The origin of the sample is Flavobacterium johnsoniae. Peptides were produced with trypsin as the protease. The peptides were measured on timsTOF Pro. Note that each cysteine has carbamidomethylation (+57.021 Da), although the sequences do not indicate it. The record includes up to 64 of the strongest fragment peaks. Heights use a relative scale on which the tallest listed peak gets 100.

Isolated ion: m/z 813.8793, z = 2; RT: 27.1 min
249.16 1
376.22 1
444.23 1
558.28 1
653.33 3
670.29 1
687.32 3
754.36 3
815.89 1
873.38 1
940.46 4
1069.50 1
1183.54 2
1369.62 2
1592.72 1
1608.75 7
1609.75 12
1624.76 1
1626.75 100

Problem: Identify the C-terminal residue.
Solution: Lysine, written K.

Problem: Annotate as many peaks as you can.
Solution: 376.22 -> y3 | 653.33 -> y5 | 754.36 -> y6 | 940.46 -> y7 | 1069.50 -> y8 | 1183.54 -> y9 | 1369.62 -> y10 | 444.23 -> b3 | 558.28 -> b4 | 687.32 -> b5 | 873.38 -> b6 | 670.29 -> b5-NH3 | 1626.75 -> prec

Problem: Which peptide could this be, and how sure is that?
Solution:
- EKWNEWTNYQTK, 99%

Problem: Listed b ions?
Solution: b3, b4, b5 and b6.